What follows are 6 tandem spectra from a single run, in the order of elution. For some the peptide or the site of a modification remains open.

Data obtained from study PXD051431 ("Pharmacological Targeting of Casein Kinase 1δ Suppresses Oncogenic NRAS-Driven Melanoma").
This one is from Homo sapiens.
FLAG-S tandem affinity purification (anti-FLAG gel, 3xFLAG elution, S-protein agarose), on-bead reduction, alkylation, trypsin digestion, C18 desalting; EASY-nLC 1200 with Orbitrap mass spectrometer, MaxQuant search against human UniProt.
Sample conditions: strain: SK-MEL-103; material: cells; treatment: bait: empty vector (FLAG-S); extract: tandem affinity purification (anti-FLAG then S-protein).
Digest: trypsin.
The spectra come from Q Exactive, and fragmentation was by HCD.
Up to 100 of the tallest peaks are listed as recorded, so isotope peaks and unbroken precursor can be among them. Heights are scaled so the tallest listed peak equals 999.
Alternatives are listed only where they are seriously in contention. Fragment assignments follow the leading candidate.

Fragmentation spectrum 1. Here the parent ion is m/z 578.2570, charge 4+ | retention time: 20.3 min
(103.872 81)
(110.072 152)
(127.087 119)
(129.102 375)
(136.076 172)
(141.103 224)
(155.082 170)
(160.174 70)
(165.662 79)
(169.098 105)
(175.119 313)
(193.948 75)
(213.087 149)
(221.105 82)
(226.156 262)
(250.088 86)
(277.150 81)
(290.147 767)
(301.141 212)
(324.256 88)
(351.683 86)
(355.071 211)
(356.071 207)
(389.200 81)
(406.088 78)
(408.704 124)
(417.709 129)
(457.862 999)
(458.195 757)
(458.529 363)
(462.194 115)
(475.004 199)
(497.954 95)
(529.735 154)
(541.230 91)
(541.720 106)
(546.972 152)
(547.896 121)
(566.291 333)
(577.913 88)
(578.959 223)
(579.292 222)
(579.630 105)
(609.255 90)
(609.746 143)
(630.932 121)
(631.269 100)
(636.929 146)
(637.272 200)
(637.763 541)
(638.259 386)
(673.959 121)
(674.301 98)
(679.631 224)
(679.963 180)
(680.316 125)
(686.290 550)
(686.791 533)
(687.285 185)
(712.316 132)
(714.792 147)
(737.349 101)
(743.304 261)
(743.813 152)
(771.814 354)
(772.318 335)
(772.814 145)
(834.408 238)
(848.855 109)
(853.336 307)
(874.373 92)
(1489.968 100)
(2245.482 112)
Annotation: 175.119 -> y1 +R | 290.147 -> y2 +D | 462.194 -> y4 +GD | 853.336 -> y8 | 169.098 -> b2 +AP | 566.291 -> b6 | 389.200 -> b9(2+) +PGG | 834.408 -> b10 +G | 417.709 -> b10(2+) | 351.683 -> b8-H2O(2+) | 408.704 -> b10-H2O(2+) | 141.103 -> a2 | 110.072 -> immonium H | 136.076 -> immonium Y
Candidates:
1) APKPDGPGGGPGGSHM(cam)GGNYGDDR, very low, 20%
2) APKPDGPGGGPGGSH(cam)MGGNYGDDR, very low, 15%

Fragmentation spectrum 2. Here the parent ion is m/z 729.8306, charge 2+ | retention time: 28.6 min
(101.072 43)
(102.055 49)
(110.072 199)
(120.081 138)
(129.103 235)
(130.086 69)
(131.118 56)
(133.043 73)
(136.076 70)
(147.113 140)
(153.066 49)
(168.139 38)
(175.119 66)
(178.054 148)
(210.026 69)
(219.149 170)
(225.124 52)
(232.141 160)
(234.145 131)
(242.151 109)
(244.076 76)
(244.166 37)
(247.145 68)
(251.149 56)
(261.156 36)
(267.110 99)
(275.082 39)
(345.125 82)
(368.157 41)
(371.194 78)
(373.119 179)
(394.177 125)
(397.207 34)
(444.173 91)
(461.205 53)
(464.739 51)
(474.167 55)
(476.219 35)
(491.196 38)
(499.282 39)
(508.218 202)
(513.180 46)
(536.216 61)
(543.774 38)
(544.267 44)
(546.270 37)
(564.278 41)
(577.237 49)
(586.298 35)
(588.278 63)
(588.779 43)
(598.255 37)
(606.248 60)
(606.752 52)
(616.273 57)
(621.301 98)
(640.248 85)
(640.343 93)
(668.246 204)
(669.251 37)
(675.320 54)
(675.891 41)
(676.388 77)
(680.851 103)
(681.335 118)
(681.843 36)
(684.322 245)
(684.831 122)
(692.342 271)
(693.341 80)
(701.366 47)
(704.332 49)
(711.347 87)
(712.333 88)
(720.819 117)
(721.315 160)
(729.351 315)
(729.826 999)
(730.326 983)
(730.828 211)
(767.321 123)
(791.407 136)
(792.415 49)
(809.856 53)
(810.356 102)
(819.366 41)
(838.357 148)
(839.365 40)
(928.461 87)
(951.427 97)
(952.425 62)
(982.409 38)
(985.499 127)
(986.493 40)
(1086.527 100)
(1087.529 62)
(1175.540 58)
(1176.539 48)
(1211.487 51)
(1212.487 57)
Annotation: 147.113 -> y1 +K | 234.145 -> y2 +S | 394.177 -> y3 +C(cam) | 508.218 -> y4 +N | 621.301 -> y5 +I | 692.342 -> y6 +A | 791.407 -> y7 +V | 928.461 -> y8 +H | 464.739 -> y8(2+) | 985.499 -> y9 +G | 1086.527 -> y10 +T | 543.774 -> y10(2+) | 244.076 -> b2 +(+26)-C(cam)G | 373.119 -> b3 +E | 474.167 -> b4 +T | 668.246 -> b6 +GH | 767.321 -> b7 +V | 838.357 -> b8 +A | 951.427 -> b9 +I | 476.219 -> b9(2+) | 129.103 -> y1-H2O | 130.086 -> y1-NH3 | 491.196 -> y4-NH3 | 675.320 -> y6-NH3 | 513.180 -> b5-H2O | 345.125 -> a3 | 640.248 -> a6 | 810.356 -> a8 | 720.819 -> precursor-H2O(2+) | 721.315 -> precursor-NH3(2+) | 729.826 -> precursor(2+) | 275.082 -> internal NC(cam) | 102.055 -> immonium E | 110.072 -> immonium H | 133.043 -> immonium C(cam) | 669.251 -> b6 iso1 | 693.341 -> y6 iso1 | 730.326 -> precursor(2+) iso1 | 730.828 -> precursor(2+) iso2 | 792.415 -> y7 iso1 | 839.365 -> b8 iso1 | 952.425 -> b9 iso1 | 1087.529 -> y10 iso1
Candidates:
1) (+26)-C(cam)GETGHVAINC(cam)SK, fairly high, 85%
Precursor error: +5.1 ppm
Share of listed intensity explained: 60%
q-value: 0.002
Source protein: CCHC-type zinc finger nucleic acid binding protein (CNBP, P62633)
Protein positions: 140-152

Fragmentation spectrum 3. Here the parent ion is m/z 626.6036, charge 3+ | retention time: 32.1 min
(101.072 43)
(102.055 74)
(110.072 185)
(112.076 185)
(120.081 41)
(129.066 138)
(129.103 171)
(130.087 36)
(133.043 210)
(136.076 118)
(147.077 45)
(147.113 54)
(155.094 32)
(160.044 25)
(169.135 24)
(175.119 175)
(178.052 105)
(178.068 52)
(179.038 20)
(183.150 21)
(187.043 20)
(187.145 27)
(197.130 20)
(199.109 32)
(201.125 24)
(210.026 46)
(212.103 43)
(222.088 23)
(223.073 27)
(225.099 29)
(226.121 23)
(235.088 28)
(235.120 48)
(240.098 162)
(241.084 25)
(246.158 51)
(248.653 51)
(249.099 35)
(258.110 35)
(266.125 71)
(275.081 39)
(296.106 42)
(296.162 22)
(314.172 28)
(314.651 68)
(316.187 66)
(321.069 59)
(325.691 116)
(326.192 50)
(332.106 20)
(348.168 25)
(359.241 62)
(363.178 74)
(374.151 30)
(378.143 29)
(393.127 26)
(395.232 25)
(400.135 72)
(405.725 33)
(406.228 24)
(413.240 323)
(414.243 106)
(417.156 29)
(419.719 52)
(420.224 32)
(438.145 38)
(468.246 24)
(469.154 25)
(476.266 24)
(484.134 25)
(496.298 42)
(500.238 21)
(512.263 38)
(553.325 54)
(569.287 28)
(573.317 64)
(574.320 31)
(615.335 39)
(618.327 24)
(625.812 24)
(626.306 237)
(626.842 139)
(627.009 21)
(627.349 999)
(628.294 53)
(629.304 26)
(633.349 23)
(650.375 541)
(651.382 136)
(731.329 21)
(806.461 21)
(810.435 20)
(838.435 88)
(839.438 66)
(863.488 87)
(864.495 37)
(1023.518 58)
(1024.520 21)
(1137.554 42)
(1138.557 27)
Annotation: 175.119 -> y1 +R | 246.158 -> y2 +A | 359.241 -> y3 +L | 496.298 -> y4 +H | 248.653 -> y4(2+) | 553.325 -> y5 +G | 650.375 -> y6 +P | 325.691 -> y6(2+) | 806.461 -> y7 +K(fo) | 863.488 -> y8 +G | 1023.518 -> y9 +C(cam) | 512.263 -> y9(2+) | 1137.554 -> y10 +N | 569.287 -> y10(2+) | 258.110 -> b2 +EQ | 633.349 -> y6-NH3 | 240.098 -> b2-H2O | 241.084 -> b2-NH3 | 400.135 -> b3-H2O | 102.055 -> a1 | 332.106 -> internal NC(cam)G | 374.151 -> internal C(cam)GK(fo) | 438.145 -> internal C(cam)YN | 476.266 -> internal PGHLA | 484.134 -> internal C(cam)C(cam)Y | 101.072 -> immonium Q | 110.072 -> immonium H | 133.043 -> immonium C(cam) | 136.076 -> immonium Y | 326.192 -> y6(2+) iso1 | 651.382 -> y6 iso1 | 864.495 -> y8 iso1 | 1024.520 -> y9 iso1 | 1138.557 -> y10 iso1
Candidates:
1) EQC(cam)C(cam)YNC(cam)GK(fo)PGHLAR, fairly high, 90%
Precursor error: +6.5 ppm
Share of listed intensity explained: 38%
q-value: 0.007
Source protein: CCHC-type zinc finger nucleic acid binding protein (CNBP, P62633)
Protein positions: 95-109

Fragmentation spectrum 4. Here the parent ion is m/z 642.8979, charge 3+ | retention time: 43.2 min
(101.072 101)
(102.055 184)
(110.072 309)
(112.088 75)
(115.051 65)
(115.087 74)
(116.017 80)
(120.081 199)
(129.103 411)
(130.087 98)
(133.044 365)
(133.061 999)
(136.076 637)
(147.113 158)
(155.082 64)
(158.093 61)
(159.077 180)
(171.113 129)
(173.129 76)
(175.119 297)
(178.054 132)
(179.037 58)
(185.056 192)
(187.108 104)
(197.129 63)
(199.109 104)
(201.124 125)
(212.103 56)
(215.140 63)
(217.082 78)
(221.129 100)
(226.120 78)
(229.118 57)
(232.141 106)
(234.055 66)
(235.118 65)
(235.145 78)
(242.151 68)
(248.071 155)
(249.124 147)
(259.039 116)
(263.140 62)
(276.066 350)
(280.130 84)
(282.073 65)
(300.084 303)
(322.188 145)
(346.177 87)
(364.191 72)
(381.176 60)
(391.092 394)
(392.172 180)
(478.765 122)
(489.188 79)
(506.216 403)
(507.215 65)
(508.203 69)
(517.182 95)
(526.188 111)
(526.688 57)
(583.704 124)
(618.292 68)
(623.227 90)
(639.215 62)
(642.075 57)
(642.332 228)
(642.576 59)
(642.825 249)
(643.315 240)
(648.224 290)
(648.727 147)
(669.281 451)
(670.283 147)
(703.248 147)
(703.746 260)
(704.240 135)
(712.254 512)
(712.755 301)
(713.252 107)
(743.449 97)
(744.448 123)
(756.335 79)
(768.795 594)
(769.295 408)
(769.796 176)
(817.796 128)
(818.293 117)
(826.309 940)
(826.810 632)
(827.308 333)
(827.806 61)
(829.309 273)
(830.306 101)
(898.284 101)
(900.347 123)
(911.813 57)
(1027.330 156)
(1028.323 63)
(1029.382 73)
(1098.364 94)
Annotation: 175.119 -> y1 +R | 232.141 -> y2 +G | 392.172 -> y3 +C(cam) | 506.216 -> y4 +N | 669.281 -> y5 +Y | 829.309 -> y6 +C(cam) | 900.347 -> y7 +A | 1029.382 -> y8 +E | 583.704 -> y9(2+) +D(na) | 648.224 -> y10(2+) +E | 712.254 -> y11(2+) +Q | 768.795 -> y12(2+) +L | 826.309 -> y13(2+) +D | 276.066 -> b2 +DC(cam) | 391.092 -> b3 +D | 898.284 -> b7 | 1027.330 -> b8 +E | 1098.364 -> b9 +A | 158.093 -> y1-NH3 | 489.188 -> y4-NH3 | 639.215 -> y10-H2O(2+) | 703.248 -> y11-H2O(2+) | 703.746 -> y11-NH3(2+) | 817.796 -> y13-NH3(2+) | 248.071 -> a2 | 201.124 -> internal DL-CO | 229.118 -> internal DL | 242.151 -> internal LQ | 508.203 -> internal LQED(na) | 101.072 -> immonium Q | 102.055 -> immonium E | 112.088 -> immonium R-NH3 | 133.044 -> immonium C(cam) | 136.076 -> immonium Y | 507.215 -> y4 iso1 | 648.727 -> y10(2+) iso1 | 670.283 -> y5 iso1 | 712.755 -> y11(2+) iso1 | 713.252 -> y11(2+) iso2 | 769.295 -> y12(2+) iso1 | 769.796 -> y12(2+) iso2 | 818.293 -> y13-NH3(2+) iso1 | 826.810 -> y13(2+) iso1 | 827.308 -> y13(2+) iso2 | 827.806 -> y13(2+) iso3 | 830.306 -> y6 iso1
Candidates:
1) DC(cam)DLQEDEAC(cam)YNC(cam)GR, carrying a sodium ion in place of a proton (+21.982 Da) at an undetermined site, fairly high, 90%
Source protein: Isoform 4 of CCHC-type zinc finger nucleic acid binding protein (CNBP, P62633-4)
Protein positions: 66-80

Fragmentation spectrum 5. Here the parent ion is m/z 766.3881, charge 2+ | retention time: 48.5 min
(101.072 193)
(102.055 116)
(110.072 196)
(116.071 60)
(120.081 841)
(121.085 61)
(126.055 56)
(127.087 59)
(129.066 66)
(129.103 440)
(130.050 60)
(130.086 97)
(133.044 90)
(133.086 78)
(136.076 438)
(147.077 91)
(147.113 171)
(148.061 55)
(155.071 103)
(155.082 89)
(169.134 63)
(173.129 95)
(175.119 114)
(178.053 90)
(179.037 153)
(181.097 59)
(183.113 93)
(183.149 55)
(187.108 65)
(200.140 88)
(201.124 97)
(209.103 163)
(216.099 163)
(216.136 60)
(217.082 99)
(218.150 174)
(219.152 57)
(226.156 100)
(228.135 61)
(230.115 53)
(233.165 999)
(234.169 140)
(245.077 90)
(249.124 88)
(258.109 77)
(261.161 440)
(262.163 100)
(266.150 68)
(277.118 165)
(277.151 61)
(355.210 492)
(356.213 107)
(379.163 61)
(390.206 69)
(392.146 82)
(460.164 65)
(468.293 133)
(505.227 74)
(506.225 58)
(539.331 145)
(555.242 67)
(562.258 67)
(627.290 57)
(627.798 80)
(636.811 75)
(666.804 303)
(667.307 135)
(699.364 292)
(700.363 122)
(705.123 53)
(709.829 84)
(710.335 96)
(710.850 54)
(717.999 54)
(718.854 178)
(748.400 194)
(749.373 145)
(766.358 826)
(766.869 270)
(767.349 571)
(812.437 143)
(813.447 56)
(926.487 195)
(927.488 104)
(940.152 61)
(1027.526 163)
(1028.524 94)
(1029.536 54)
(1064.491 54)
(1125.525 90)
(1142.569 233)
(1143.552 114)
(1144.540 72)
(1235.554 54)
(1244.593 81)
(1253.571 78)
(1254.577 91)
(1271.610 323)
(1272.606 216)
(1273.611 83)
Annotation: 147.113 -> y1 +K | 218.150 -> y2 +A | 355.210 -> y3 +H | 468.293 -> y4 +I | 539.331 -> y5 +A | 699.364 -> y6 +C(cam) | 812.437 -> y7 +L | 926.487 -> y8 +N | 1027.526 -> y9 +T | 1142.569 -> y10 +D | 1271.610 -> y11 +E | 709.829 -> y12(2+) +F | 261.161 -> b2 +LF | 390.206 -> b3 +E | 505.227 -> b4 +D | 1064.491 -> b9 | 129.103 -> y1-H2O | 130.086 -> y1-NH3 | 200.140 -> y2-H2O | 201.124 -> y2-NH3 | 1125.525 -> y10-NH3 | 1254.577 -> y11-NH3 | 627.798 -> y11-NH3(2+) | 233.165 -> a2 | 209.103 -> internal HA | 216.099 -> internal TN | 217.082 -> internal DT | 228.135 -> internal NL | 245.077 -> internal ED | 249.124 -> internal FE-CO | 277.118 -> internal FE | 392.146 -> internal FED | 102.055 -> immonium E | 110.072 -> immonium H | 120.081 -> immonium F | 133.044 -> immonium C(cam) | 121.085 -> immonium F iso1 | 219.152 -> y2 iso1 | 234.169 -> a2 iso1 | 262.163 -> b2 iso1 | 356.213 -> y3 iso1 | 700.363 -> y6 iso1 | 710.335 -> y12(2+) iso1 | 813.447 -> y7 iso1 | 927.488 -> y8 iso1 | 1028.524 -> y9 iso1 | 1272.606 -> y11 iso1 | 1273.611 -> y11 iso2
Candidates:
1) LFEDTNLC(cam)AIHAK, high, 99%
Precursor error: +7.6 ppm
Share of listed intensity explained: 58%
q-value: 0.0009

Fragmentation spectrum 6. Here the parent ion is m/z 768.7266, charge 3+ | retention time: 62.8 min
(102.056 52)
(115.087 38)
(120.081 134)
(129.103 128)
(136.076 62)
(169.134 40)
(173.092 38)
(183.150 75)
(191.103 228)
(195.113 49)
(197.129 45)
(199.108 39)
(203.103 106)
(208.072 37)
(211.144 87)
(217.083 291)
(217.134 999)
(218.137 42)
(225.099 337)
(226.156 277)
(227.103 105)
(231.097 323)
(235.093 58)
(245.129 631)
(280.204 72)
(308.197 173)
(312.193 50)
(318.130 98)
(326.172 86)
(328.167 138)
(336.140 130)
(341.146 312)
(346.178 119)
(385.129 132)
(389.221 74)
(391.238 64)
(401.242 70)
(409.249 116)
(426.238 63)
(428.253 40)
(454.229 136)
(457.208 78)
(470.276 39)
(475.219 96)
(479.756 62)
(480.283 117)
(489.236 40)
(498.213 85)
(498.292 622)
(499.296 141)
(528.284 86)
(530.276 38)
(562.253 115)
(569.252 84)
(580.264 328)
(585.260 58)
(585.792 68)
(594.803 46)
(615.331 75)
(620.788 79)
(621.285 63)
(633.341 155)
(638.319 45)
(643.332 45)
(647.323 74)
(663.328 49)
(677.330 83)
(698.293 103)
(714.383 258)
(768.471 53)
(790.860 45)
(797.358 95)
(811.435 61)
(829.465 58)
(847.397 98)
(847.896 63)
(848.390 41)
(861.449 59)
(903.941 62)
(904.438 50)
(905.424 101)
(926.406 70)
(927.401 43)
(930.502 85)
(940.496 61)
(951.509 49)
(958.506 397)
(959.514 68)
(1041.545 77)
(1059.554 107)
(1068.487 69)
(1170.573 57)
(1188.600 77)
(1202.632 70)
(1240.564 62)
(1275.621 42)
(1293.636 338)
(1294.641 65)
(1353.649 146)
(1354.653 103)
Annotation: 191.103 -> y2 +TA | 401.242 -> y4 +PL | 498.292 -> y5 +P | 951.509 -> y9 | 225.099 -> b2 +SH | 385.129 -> b3 +C(cam) | 498.213 -> b4 +I | 569.252 -> b5 +A | 698.293 -> b6 +E | 797.358 -> b7 +V | 926.406 -> b8 +E | 585.260 -> b10(2+) +KD | 1240.564 -> b11 +A | 620.788 -> b11(2+) | 1353.649 -> b12 +I | 677.330 -> b12(2+) | 847.397 -> b15(2+) +PEN | 903.941 -> b16(2+) +L | 173.092 -> y2-H2O | 480.283 -> y5-H2O | 308.197 -> internal LPP | 312.193 -> internal PLT | 341.146 -> internal PEN | 428.253 -> internal KDAI | 454.229 -> internal IPEN | 102.056 -> immonium E | 499.296 -> y5 iso1 | 621.285 -> b11(2+) iso1 | 847.896 -> b15(2+) iso1 | 848.390 -> b15(2+) iso2 | 904.438 -> b16(2+) iso1 | 927.401 -> b8 iso1 | 1354.653 -> b12 iso1
Candidates:
1) SHC(cam)IAEVEKDAIPENLPPLTA, high, 99%
Precursor error: +4.9 ppm
Share of listed intensity explained: 32%
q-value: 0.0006
Source protein: Albumin (ALB, P02769)
Protein positions: 310-330